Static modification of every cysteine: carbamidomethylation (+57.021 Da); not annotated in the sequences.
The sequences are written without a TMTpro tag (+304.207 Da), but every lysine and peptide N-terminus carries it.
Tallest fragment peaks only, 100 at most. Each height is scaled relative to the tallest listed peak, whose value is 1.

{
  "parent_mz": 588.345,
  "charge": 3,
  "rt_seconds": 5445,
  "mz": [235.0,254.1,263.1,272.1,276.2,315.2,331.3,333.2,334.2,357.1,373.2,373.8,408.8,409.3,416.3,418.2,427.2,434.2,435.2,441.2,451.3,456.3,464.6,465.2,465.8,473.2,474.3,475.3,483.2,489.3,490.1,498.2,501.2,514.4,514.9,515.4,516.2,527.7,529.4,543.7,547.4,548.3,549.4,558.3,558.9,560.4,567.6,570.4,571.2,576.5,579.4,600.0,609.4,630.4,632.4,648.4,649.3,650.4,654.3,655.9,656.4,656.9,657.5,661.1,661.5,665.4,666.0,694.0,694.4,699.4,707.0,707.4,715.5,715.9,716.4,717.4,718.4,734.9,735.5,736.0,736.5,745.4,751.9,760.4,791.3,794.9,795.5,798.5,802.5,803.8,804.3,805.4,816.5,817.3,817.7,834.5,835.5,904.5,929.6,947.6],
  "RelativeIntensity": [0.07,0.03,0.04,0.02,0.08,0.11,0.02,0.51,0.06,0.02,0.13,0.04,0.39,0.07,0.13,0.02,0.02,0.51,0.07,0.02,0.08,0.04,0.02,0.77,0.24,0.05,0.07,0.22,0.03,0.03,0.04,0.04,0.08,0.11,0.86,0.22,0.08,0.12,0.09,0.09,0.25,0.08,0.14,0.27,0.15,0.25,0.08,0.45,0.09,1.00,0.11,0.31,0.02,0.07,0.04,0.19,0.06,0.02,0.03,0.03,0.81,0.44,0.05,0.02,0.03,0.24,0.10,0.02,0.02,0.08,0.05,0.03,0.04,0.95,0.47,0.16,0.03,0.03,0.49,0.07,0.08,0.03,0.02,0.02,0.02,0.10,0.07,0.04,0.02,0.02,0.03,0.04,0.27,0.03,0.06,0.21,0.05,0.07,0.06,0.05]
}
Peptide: TPEIAIVSTLTGTR (very strong)
PTMs: only the fixed ones
Molecular formula: C71[13C]7H136N18[15N]2O25
Calculated mass: 1762.0161 Da
Taxon: Streptomyces formicae
Measured neutral mass: 1762.013 Da
Stretches of unproven order: T1-E3, I4-A5
Peaks accounted for: [(276.2, "y2+"), (315.2, "y3-H2O+"), (333.2, "y3+"), (408.8, "b5++ or y8-H2O++"), (416.3, "y4-H2O+"), (434.2, "y4+"), (435.2, "y4+ iso1"), (474.3, "y9++"), (475.3, "a2+"), (514.9, "b7++"), (529.4, "y5-H2O+"), (547.4, "y5+"), (548.3, "y5+ iso1"), (549.4, "b8-H2O++"), (558.3, "b8++"), (600.0, "b9-H2O++"), (630.4, "y6-H2O+"), (632.4, "b3+"), (648.4, "y6+"), (649.3, "y6+ iso1"), (656.4, "b10-H2O++"), (665.4, "b10++"), (715.9, "b11++"), (735.5, "y7+"), (794.9, "b13++"), (798.5, "b5-H2O+"), (816.5, "b5+"), (834.5, "y8+"), (835.5, "y8+ iso1"), (929.6, "b6+"), (947.6, "y9+")]

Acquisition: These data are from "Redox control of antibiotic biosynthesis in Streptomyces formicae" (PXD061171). Source organism: Streptomyces formicae. The sample: material: whole-cell biomass; medium: SFM agar; time: 5 days growth. enzyme=trypsin. Mass spectrometer Orbitrap Eclipse, fragmentation CID. MS2 resolution: low (0.5 m/z tolerance).